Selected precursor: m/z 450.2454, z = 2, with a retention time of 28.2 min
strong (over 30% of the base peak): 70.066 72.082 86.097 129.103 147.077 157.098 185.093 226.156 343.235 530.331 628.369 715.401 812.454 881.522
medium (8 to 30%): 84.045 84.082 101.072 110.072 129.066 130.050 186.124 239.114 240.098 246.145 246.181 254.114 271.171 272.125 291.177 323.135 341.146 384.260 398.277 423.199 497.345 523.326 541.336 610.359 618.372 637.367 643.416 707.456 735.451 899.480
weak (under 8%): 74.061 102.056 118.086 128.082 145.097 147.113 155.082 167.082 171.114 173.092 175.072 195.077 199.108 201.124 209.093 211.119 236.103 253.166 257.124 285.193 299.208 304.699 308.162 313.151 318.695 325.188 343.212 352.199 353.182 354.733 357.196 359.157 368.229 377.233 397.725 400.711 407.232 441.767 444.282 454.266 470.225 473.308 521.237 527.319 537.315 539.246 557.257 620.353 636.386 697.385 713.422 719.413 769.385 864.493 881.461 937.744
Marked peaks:
y1 118.086
y2 246.181
y3 343.235
y4 444.282
y5 541.336
y5++ 271.171
y6 628.369
y7 715.401
y8 812.454
b2 185.093
b3 272.125
b4 359.157
b6 557.257
y5-H2O 523.326
y6-H2O 610.359
y7-H2O 697.385
y8-H2O++ 397.725
b2-H2O 167.082
b3-H2O 254.114
b4-H2O 341.146
b6-H2O 539.246
a2 157.098
precursor 899.480
SS-CO internal 147.077
PT-CO internal 171.114
SS internal 175.072
PT internal 199.108
PK internal 226.156
PSSPT internal 470.225
imm. P 70.066
imm. V 72.082
imm. T 74.061
imm. K-NH3 84.082
Top hit: SPSSPTPKV (confidence 0.99)
Mods: none
Formula: C39H66N10O14
Theoretical neutral mass: 898.4760 Da
Error: +0.3 ppm
Intensity explained: 53%
Bonds covered: 8 of 8
Organism: Homo sapiens
Observed mass: 898.476 Da
Residues the ladder does not order: none

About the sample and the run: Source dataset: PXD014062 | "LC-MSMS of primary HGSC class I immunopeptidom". The biological material was derived from Homo sapiens. The sample: material: ovarian tumor tissue; clinical group: high-grade serous ovarian carcinoma; extract: MHC class I immunoprecipitated peptides (W6/32). These are peptides measured without any protease digest. The mass spectrometer was Q Exactive HF.